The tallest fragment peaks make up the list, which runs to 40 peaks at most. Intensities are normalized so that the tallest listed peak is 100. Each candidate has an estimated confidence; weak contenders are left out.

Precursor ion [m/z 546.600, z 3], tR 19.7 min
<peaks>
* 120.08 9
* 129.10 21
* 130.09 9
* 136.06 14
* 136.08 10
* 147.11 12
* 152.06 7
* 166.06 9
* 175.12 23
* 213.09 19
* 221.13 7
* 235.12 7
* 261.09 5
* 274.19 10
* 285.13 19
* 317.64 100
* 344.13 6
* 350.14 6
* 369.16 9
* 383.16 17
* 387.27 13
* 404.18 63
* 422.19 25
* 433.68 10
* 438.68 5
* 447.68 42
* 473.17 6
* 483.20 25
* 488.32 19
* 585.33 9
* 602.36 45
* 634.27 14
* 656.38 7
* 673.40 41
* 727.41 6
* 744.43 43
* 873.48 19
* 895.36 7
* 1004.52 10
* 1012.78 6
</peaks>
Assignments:
175.12: y1
274.19: y2
387.27: y3
488.32: y4
602.36: y5
673.40: y6
744.43: y7
873.48: y8
1004.52: y9
285.13: b2
422.19: b3
634.27: b5
317.64: b5(2+)
383.16: b6(2+)
447.68: b7(2+)
483.20: b8(2+)
585.33: y5-17
656.38: y6-17
727.41: y7-17
404.18: b3-18
438.68: b7-18(2+)
213.09: internal-PD
235.12: internal-HP
261.09: internal-ME
344.13: internal-PDM
350.14: internal-HPD
473.17: internal-PDME
120.08: F immonium
Shortlist:
1. HFHPDMEAANTLVR [high, 99%]
Molecular formula: C71H108N22O21S
Monoisotopic mass: 1636.7780 Da
Intensity explained: 84%
Bond coverage: 11 of 13
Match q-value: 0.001
Protein: Histidine ammonia-lyase (hutH, B8H2S1)
Species: Caulobacter vibrioides
Residues whose order the peaks leave open: H1-F2, P4-D5

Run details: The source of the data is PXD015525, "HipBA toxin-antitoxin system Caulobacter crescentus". In terms of species, the sample is from Caulobacter vibrioides NA1000. Experimental condition: strain: NA1000; material: cells; genotype: wild type; time: exponential phase; medium: PYE; extract: SCX fraction, IMAC phosphopeptide enrichment. Proteins were proteolysed with trypsin. The instrument was Q Exactive, and the fragmentation method was HCD.